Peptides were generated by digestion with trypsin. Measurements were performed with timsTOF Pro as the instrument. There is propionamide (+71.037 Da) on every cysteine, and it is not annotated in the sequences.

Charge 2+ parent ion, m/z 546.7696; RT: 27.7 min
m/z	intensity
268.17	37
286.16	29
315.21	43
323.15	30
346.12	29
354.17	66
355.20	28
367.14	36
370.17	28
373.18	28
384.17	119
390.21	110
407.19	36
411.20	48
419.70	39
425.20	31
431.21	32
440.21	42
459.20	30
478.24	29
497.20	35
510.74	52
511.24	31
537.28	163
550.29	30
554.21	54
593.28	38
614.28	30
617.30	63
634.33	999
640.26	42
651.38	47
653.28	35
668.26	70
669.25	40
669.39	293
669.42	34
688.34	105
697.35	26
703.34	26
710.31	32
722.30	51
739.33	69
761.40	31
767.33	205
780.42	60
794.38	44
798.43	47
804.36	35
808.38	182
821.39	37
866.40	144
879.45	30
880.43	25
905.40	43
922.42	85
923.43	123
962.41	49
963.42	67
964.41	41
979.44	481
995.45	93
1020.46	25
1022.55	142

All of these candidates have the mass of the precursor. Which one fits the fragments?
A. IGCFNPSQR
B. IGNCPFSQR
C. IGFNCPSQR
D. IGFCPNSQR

The answer is B, IGNCPFSQR.

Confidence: 99%
Fragment assignments: 373.18 is y3-NH3, 390.21 is y3, 459.20 is b4, 537.28 is y4, 617.30 is y5-NH3, 634.33 is y5, 808.38 is y6, 905.40 is y7-NH3, 922.42 is y7, 962.41 is y8-NH3, 979.44 is y8